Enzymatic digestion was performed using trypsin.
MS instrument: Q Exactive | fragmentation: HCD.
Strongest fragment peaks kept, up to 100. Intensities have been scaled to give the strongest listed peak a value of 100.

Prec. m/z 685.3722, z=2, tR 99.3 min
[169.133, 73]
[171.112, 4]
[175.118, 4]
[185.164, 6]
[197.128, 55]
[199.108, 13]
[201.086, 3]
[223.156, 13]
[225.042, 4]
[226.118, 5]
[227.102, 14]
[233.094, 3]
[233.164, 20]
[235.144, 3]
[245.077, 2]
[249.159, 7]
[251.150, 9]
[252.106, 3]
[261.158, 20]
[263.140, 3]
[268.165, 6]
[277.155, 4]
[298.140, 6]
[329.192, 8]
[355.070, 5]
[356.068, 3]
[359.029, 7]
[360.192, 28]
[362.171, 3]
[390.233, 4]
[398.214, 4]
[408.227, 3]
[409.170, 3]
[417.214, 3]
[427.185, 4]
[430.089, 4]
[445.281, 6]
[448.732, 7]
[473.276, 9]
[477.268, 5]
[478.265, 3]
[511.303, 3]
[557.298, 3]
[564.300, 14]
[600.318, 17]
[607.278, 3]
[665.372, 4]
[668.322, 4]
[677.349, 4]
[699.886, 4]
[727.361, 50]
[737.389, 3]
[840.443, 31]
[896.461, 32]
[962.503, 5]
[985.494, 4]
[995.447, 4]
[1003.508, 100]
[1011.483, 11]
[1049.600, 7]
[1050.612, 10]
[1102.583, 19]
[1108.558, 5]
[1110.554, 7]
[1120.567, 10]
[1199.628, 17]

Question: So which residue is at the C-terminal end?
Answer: Residue: lysine (K).

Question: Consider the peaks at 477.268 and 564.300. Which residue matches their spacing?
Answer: Here the gap is 87.032, a match for serine (S) with its residue mass of 87.032.

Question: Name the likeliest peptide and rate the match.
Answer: GIPVYIYSSGSVK
Certainty: 0.99
Lower-ranked matches: none close

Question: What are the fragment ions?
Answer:
390.233: y(4)
477.268: y(5)
564.300: y(6)
727.361: y(7)
840.443: y(8)
1003.508: y(9)
1102.583: y(10)
1199.628: y(11)
600.318: y(11)^2+
171.112: b(2)
268.165: b(3)
985.494: y(9)-H2O
962.503: b(9)-H2O
360.192: internal PVY
473.276: internal IPVY